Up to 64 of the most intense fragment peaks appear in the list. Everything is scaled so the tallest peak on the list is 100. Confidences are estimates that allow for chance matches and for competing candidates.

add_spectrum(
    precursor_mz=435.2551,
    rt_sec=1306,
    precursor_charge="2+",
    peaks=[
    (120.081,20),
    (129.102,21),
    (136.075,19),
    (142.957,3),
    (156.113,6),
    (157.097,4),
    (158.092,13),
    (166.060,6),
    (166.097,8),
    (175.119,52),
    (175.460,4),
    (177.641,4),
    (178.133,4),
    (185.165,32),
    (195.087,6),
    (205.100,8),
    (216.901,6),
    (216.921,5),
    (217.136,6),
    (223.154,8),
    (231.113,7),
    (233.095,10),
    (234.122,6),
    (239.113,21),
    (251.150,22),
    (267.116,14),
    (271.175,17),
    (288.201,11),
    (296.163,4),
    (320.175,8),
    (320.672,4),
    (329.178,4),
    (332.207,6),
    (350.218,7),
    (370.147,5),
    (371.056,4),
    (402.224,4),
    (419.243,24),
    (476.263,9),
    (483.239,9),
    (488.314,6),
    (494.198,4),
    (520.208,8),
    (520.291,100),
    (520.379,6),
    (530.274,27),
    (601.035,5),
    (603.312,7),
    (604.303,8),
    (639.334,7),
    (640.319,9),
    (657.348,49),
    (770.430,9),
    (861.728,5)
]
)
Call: VLHTMIR [0.99]
Mods: none
Formula: C38H68N12O9S
Calculated mass: 868.4953 Da
Mass error: +0.4 ppm
Share of listed intensity explained: 64%
Bond coverage: 6 of 6
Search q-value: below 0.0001
Protein's organism: Proteus mirabilis
Precursor neutral mass: 868.496 Da
Order not fixed by the main ion series: none
Peak labels: 158.09 -> y1-NH3; 175.12 -> y1; 185.17 -> a2; 205.10 -> internal-TM-CO; 217.14 -> b4-H2O++; 223.15 -> internal-LH-CO; 233.10 -> internal-TM; 239.11 -> internal-HT; 251.15 -> internal-LH; 271.18 -> y2-NH3; 288.20 -> y2; 320.18 -> y5-H2O++; 329.18 -> y5++; 332.21 -> b3-H2O; 350.22 -> b3; 419.24 -> y3; 483.24 -> internal-LHTM; 520.29 -> y4; 639.33 -> y5-H2O; 640.32 -> y5-NH3; 657.35 -> y5; 770.43 -> y6

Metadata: The study's record names Candida albicans and Proteus mirabilis HI4320. Experimental condition: strain: HI4320; medium: KBM cell culture medium; treatment: none (unconditioned medium); time: 5 h. Cleavage enzyme: trypsin. The mass spectrometer was Q Exactive HF.